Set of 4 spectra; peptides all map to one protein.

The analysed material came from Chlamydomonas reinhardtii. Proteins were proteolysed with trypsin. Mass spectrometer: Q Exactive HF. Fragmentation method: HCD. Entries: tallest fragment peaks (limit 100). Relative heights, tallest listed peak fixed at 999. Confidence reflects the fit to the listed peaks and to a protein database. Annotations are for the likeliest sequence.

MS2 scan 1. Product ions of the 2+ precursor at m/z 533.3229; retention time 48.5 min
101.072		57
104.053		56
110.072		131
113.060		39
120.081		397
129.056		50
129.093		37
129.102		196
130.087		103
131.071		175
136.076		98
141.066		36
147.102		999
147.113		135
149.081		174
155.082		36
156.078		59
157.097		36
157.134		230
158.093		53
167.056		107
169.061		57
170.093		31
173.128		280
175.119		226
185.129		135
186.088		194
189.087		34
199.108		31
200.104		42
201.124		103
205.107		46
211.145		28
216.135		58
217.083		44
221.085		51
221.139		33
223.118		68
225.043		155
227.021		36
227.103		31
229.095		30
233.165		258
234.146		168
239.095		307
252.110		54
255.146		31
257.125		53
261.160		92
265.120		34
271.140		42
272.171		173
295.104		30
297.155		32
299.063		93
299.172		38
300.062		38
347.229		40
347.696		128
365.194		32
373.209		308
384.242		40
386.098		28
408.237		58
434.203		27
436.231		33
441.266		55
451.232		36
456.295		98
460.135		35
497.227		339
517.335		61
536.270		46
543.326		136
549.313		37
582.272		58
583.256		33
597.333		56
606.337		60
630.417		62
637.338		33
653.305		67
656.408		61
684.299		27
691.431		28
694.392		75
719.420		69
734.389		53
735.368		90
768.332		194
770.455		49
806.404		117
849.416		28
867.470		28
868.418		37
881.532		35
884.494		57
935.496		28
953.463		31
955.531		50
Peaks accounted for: 110.07 (immonium H), 129.10 (y1-H2O), 130.09 (y1-NH3), 147.11 (y1), 157.13 (a2), 185.13 (b2), 216.14 (y2-H2O), 234.15 (y2), 299.17 (b3), 347.23 (y3), 384.24 (y7 2+), 408.24 (a4), 436.23 (b4), 441.27 (y8 2+), 517.34 (y5), 549.31 (b5), 606.34 (b6), 630.42 (y6), 719.42 (b7)
Candidates, best first:
#1 ALNHLGLLSK (prob. 0.90)
Probably mixed in: LFAGAAYPEK, 2+, precursor 533.78. Ions: 261.16 (b2), 373.21 (y3), 536.27 (y4), 735.37 (y7), 806.40 (y8)

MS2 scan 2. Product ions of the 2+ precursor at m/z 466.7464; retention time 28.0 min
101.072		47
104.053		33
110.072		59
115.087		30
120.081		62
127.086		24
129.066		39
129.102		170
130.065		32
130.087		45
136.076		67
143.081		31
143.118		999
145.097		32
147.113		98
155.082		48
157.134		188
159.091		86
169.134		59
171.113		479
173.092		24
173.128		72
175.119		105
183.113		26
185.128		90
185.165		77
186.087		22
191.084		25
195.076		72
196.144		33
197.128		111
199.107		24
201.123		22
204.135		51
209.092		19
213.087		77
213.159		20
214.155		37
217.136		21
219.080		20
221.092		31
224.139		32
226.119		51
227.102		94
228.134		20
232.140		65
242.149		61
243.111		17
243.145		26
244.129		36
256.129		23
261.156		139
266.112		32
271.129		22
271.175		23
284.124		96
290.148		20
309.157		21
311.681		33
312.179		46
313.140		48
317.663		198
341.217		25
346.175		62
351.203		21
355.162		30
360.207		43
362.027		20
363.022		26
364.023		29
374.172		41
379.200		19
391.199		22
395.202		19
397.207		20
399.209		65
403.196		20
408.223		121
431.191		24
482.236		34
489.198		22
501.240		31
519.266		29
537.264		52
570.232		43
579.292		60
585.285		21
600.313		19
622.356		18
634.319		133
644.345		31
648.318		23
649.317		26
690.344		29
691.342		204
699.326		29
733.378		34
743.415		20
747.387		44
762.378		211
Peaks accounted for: 101.07 (internal-AG-CO), 120.08 (immonium F), 127.09 (internal-GP-CO), 129.07 (internal-AG), 129.10 (y1-H2O), 130.09 (y1-NH3), 143.12 (a2), 147.11 (y1), 155.08 (internal-GP), 157.13 (internal-LA-CO), 171.11 (b2), 185.13 (internal-LA), 199.11 (internal-PE-CO), 209.09 (internal-PE-H2O), 214.16 (a3), 224.14 (b3-H2O), 226.12 (internal-AGP), 227.10 (internal-PE), 242.15 (b3), 243.15 (y2-H2O), 244.13 (y2-NH3), 261.16 (y2), 266.11 (internal-GPE-H2O), 284.12 (internal-GPE), 317.66 (y5 2+), 346.18 (y6 2+), 355.16 (internal-AGPE), 374.17 (internal-PEF), 391.20 (y3-NH3), 408.22 (y3), 431.19 (internal-GPEF), 537.26 (y4), 634.32 (y5), 691.34 (y6), 762.38 (y7)
Candidates, best first:
#1 GLAGPEFNK (prob. 0.99)

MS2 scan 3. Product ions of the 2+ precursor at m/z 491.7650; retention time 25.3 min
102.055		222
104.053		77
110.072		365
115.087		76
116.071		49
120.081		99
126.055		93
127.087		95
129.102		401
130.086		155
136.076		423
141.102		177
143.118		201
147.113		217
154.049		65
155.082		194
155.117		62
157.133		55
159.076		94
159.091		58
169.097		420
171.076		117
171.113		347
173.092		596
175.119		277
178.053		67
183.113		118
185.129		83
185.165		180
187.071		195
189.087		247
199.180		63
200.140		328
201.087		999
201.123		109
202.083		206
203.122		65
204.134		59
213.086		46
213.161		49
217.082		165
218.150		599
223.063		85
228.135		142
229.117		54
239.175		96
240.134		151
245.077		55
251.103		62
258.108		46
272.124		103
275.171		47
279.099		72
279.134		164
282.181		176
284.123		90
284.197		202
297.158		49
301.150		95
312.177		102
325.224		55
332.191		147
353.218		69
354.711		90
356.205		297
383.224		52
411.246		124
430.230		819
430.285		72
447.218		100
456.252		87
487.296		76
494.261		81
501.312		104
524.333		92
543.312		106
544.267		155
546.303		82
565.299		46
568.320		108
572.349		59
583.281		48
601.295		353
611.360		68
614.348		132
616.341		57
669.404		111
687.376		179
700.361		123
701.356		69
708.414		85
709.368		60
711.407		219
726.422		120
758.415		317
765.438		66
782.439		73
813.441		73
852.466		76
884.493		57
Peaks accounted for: 102.06 (immonium E), 129.10 (y1-H2O), 130.09 (y1-NH3), 147.11 (y1), 173.09 (a2), 200.14 (y2-H2O), 201.09 (b2), 201.12 (y2-NH3), 218.15 (y2), 240.13 (internal-APA), 272.12 (b3), 282.18 (internal-PAI), 284.12 (internal-PDA), 353.22 (internal-APAI), 356.21 (y7 2+), 430.23 (y4), 494.26 (internal-PAIPD), 543.31 (y5), 565.30 (internal-PAIPDA), 614.35 (y6), 711.41 (y7), 782.44 (y8)
Candidates, best first:
#1 AEAPAIPDAK (prob. 0.99)
Probably mixed in: SEYDESGPSIVHR, 3+, precursor 492.56. Ions: 175.12 (y1), 217.08 (b2), 312.18 (y2), 411.25 (y3), 524.33 (y4), 611.36 (y5), 708.41 (y6), 765.44 (y7), 852.47 (y8)

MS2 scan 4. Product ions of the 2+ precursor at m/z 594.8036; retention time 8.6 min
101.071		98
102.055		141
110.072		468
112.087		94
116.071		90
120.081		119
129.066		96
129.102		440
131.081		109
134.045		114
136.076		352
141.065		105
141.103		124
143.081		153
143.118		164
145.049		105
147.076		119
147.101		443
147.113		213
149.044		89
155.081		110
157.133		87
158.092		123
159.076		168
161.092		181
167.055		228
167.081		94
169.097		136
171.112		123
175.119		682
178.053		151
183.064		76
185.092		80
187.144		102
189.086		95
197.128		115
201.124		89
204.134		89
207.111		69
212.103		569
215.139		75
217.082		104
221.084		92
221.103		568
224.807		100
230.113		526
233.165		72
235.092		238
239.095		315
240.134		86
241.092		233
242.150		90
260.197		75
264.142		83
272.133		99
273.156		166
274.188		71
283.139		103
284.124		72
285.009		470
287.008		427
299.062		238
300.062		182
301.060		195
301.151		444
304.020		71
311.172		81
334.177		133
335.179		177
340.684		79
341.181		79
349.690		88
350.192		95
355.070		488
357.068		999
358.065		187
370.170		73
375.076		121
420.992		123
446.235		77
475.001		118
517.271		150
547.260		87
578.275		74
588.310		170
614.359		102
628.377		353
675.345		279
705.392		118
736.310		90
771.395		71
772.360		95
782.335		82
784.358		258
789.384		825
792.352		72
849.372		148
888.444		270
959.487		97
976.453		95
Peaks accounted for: 102.06 (immonium E), 112.09 (immonium R-NH3), 131.08 (a2), 141.07 (b2-H2O), 158.09 (y1-NH3), 159.08 (b2), 175.12 (y1), 212.10 (b3-H2O), 230.11 (b3), 242.15 (internal-AAV), 273.16 (a4), 283.14 (b4-H2O), 301.15 (b4), 446.24 (y4), 517.27 (y5), 588.31 (y6), 675.35 (y7), 772.36 (y8-NH3), 789.38 (y8), 959.49 (y10)
Candidates, best first:
#1 ASAAVNSAAAAER (prob. 0.99)

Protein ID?
Uncharacterized protein (CHLRE_12g534050v5, A0A2K3D506).

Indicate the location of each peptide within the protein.
AEAPAIPDAK (8-17), ASAAVNSAAAAER (18-30), ALNHLGLLSK (117-126), GLAGPEFNK (463-471).

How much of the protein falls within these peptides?
7% (42 of 618 residues).